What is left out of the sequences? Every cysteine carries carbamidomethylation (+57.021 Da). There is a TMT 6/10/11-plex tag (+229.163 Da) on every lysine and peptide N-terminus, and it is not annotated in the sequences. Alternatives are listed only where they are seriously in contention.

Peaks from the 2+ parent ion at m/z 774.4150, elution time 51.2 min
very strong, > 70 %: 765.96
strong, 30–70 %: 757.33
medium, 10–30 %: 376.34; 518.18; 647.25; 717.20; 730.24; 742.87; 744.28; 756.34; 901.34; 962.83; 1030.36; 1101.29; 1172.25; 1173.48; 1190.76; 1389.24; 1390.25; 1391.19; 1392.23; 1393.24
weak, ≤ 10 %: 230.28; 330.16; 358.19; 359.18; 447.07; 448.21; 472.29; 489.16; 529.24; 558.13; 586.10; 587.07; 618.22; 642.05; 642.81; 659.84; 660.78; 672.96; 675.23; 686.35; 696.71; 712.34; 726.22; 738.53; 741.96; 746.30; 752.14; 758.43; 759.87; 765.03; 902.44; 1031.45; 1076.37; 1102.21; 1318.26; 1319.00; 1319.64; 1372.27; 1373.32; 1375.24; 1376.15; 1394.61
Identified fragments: y1+ at 376.34, y2+ at 447.07, y3+ at 518.18, y4+ at 647.25, y7+ at 1076.37, y8+ at 1190.76, b2+ at 472.29, b3+ at 586.10, b5+ at 901.34, b6+ at 1030.36, b7+ at 1101.29, b8+ at 1172.25, a1+ at 330.16, a3+ at 558.13, a4+ at 744.28, b5+ 13C at 902.44, b6+ 13C at 1031.45, b7+ 13C at 1102.21
Call: QNNWEEAAK [99%]
Mods: only the fixed ones; Formula: C62[13C]8H108N16[15N]2O21; Calculated mass: 1546.8146 Da; Mass error: +0.6 ppm; Bond coverage: 7 of 8; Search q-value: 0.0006; Measured neutral mass: 1546.815 Da; Stretches of unproven order: W4-E5

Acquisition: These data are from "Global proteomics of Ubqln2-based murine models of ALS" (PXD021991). The study's record names Homo sapiens and Mus musculus. Recorded for this sample: material: hippocampus; tmt channels: Ubqln2 knockout and wild type littermates mixed; method: TMT10-plex SPS-MS3, Orbitrap Fusion; fraction: 11. The peptides come from proteins digested with trypsin. The data were collected using CID fragmentation. Fragments were measured at unit resolution, so match them within 0.5 m/z.